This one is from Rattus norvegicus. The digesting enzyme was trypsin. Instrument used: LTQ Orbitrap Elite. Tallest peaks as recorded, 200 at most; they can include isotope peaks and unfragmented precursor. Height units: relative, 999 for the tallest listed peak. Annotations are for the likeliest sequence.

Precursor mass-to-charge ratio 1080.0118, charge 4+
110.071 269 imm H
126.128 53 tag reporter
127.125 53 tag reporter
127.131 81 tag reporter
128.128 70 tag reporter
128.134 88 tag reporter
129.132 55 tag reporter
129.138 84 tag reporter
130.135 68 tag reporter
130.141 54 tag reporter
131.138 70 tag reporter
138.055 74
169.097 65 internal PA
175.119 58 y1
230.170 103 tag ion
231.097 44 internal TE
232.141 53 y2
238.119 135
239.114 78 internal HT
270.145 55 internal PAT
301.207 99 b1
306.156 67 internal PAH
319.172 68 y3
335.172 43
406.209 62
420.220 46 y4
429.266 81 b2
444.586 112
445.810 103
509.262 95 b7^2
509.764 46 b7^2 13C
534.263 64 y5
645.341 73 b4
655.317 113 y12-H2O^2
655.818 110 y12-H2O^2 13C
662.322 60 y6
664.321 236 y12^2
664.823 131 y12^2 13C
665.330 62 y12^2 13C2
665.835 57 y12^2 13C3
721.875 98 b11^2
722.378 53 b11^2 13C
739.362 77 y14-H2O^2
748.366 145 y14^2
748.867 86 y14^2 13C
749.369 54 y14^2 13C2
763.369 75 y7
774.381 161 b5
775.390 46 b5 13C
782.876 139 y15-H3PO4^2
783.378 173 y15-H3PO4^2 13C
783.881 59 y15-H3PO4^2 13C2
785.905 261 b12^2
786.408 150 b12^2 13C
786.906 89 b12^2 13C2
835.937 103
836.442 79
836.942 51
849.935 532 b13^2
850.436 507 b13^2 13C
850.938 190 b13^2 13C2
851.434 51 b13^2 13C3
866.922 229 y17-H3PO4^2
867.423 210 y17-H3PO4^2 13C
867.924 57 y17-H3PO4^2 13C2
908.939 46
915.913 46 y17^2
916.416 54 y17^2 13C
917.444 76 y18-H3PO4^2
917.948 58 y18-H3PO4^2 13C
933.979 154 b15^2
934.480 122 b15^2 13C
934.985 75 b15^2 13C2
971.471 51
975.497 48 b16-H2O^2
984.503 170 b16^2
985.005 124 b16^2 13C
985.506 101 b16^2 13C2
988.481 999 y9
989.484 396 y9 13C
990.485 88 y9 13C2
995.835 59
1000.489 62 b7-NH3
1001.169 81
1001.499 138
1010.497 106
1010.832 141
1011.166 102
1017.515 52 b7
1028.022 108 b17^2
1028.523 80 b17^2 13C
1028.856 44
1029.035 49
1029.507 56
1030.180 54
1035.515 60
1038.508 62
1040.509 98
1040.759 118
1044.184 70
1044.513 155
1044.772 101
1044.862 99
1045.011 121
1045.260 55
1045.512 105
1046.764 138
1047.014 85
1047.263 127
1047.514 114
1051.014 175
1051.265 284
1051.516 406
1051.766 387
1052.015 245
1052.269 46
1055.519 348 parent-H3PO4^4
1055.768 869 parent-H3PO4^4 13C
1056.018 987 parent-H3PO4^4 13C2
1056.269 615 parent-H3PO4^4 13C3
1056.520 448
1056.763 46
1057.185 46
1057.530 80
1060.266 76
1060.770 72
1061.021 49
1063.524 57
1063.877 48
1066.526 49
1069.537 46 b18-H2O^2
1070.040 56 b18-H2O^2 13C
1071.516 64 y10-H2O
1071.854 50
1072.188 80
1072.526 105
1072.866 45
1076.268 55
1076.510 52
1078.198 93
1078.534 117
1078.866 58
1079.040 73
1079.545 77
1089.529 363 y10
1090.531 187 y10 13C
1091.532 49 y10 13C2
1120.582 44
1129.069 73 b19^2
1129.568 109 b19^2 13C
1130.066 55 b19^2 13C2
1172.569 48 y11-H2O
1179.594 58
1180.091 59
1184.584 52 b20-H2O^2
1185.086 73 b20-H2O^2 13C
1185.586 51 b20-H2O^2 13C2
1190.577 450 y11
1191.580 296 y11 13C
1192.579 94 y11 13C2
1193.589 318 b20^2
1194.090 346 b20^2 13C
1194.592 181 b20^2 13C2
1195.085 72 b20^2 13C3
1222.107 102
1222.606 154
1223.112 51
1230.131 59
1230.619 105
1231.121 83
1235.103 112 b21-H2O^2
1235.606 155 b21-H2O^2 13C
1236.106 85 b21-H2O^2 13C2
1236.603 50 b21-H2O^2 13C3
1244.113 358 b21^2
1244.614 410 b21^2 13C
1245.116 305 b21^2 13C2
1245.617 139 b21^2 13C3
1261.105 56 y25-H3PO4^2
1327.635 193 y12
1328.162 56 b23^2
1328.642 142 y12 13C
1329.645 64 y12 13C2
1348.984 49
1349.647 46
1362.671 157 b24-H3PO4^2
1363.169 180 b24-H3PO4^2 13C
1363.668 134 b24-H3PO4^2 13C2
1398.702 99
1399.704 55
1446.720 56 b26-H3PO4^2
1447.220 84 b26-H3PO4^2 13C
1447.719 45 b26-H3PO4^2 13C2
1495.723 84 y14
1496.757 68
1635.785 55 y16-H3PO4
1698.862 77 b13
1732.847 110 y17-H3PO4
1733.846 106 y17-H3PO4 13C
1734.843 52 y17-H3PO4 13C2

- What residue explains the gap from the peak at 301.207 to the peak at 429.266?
  The distance between the peaks is 128.059, which fits the residue mass of glutamine (Q), 128.059.

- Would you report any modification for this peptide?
  Yes. Modification list: a TMT 6/10/11-plex tag on the N-terminus and phosphorylation on S24.

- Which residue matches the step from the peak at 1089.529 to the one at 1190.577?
  The difference is 101.048, which corresponds to threonine (T), residue mass 101.048.

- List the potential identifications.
  (+229.16)-AQSEESRPQSLQQPATSTTETPAS(+79.97)PAHTTPQTQNTSGR (confidence 99%)

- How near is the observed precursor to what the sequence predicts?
  Against the calculated m/z of 1080.0109, the error is +0.8 ppm.